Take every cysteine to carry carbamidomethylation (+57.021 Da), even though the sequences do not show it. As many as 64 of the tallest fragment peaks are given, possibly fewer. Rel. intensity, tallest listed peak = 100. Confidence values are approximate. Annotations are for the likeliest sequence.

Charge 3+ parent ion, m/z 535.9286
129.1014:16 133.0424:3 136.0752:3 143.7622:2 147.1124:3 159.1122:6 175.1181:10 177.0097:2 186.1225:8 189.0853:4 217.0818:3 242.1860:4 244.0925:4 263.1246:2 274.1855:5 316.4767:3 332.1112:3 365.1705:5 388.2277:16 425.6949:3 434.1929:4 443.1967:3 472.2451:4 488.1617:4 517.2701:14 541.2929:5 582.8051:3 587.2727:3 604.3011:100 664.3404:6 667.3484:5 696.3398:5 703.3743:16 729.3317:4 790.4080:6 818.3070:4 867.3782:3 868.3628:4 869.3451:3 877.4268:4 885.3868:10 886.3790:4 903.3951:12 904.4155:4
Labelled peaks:
| m/z | ion |
|---|---|
| 175.1181 | y1 +R |
| 274.1855 | y2 +V |
| 388.2277 | y3 +N |
| 517.2701 | y4 +E |
| 604.3011 | y5 +S |
| 703.3743 | y6 +V |
| 790.4080 | y7 +S |
| 877.4268 | y8 +S |
| 242.1860 | b2 +LK |
| 729.3317 | b6 |
| 365.1705 | b6^2 |
| 903.3951 | b8 +SS |
| 587.2727 | y5-NH3 |
| 885.3868 | b8-H2O |
| 886.3790 | b8-NH3 |
| 443.1967 | b8-H2O^2 |
| 189.0853 | SE-CO internal |
| 217.0818 | SE internal |
| 244.0925 | NE internal |
| 488.1617 | NEED internal |
Interpretation: LKNEEDSSVSENVR
Reliability: confident
Mods: none; Monoisotopic mass: 1604.7642 Da; Mass error: -0.1 ppm; Share of listed intensity explained: 69%; Cleavages seen: 9 of 13; Order not shown by the fragments: L1-K2, N3-D6

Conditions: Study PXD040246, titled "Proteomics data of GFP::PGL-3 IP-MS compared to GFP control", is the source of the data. The material is from Caenorhabditis elegans. Sample details: material: embryos; treatment: heat stress (26 °C); extract: GFP-Trap immunoprecipitation. Proteolysis: trypsin. Fragment spectra were generated by HCD and measured on Orbitrap Exploris 480.